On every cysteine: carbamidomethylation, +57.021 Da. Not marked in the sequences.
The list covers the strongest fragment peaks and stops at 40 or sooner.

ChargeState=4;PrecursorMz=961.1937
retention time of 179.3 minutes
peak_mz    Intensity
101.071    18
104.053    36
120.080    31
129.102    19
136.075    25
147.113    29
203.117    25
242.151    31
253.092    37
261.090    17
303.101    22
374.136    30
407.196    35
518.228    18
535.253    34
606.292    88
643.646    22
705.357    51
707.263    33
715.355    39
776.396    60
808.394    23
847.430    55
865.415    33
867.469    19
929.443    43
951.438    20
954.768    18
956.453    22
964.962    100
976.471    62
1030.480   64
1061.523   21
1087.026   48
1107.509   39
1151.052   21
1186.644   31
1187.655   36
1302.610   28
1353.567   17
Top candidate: DHTVQEGLEHIGIWNQAMLQSTDMMEAAVAQMQ(+0.98)K 95%
Modifications: deamidation on Q33
Matched intensity: 78%
Neutral mass: 3840.746 Da
Marked peaks: 101.071 is imm Q, 104.053 is imm M, 129.102 is y1-H2O, 147.113 is y1, 242.151 is int. LQ, 253.092 is b2, 261.090 is int. ME, 407.196 is y3, 518.228 is y4-NH3, 535.253 is y4, 606.292 is y5, 643.646 is b17(3+), 705.357 is y6, 715.355 is b13(2+), 776.396 is y7, 808.394 is b14(2+), 847.430 is y8, 865.415 is b15(2+), 929.443 is b16(2+), 956.453 is b17-NH3(2+), 964.962 is b17(2+), 976.471 is y9, 1030.480 is b18(2+), 1087.026 is b19(2+), 1107.509 is y10, 1151.052 is b20(2+), 1302.610 is b23(2+), 1353.567 is y12

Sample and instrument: Sampled organism(s): Dreissena rostriformis bugensis. Experimental condition: material: digestive gland. Proteins were cut into peptides with trypsin. Measured on Q Exactive HF-X.